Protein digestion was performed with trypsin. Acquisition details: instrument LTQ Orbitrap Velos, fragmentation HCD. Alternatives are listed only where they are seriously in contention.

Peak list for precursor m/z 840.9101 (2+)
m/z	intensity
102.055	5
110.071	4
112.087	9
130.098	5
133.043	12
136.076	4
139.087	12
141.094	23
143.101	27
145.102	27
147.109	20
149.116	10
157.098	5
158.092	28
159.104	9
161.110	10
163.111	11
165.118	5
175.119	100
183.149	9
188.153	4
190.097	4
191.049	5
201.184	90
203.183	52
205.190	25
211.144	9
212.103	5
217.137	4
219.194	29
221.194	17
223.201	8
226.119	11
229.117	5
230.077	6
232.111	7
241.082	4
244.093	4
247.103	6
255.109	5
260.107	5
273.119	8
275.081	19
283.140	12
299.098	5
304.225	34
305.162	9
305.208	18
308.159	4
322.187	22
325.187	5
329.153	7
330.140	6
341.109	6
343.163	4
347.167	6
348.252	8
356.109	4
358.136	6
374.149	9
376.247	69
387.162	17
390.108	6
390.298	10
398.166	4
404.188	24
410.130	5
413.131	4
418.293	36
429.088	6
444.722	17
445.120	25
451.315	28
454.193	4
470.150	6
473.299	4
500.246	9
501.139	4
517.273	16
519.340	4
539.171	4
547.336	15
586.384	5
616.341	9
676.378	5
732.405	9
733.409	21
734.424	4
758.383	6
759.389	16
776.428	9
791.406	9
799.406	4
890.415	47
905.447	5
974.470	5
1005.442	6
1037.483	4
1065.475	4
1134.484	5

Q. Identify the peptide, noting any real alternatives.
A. [+304.2054]-LEEDGGC[+57.0215]VIGGDR
ID confidence: high

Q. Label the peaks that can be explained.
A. 175.12 -> y(1), 347.17 -> y(3), 404.19 -> y(4), 517.27 -> y(5), 616.34 -> y(6), 890.42 -> y(9), 1005.44 -> y(10), 1134.48 -> y(11), 418.29 -> b(1), 547.34 -> b(2), 676.38 -> b(3), 791.41 -> b(4), 905.45 -> b(6), 1065.48 -> b(7), 158.09 -> y(1)-17, 273.12 -> y(2)-17, 329.15 -> y(3)-18, 330.14 -> y(3)-17, 387.16 -> y(4)-17, 500.25 -> y(5)-17, 390.30 -> a(1), 519.34 -> a(2), 1037.48 -> a(7), 230.08 -> internal DGG, 275.08 -> internal GGC[+57.0215], 343.16 -> internal IGGD, 374.15 -> internal GGC[+57.0215]V, 390.11 -> internal DGGC[+57.0215], 102.06 -> immonium E, 112.09 -> immonium R-17, 133.04 -> immonium C(cam), 305.21 -> intact tag

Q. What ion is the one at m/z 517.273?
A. m/z 517.273 = y(5); the last 5 residues (IGGDR), charge 1+.

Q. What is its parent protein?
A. Deubiquitinating protein VCPIP1 (Vcpip1, Q8CF97, Rattus norvegicus), residues 390 to 402.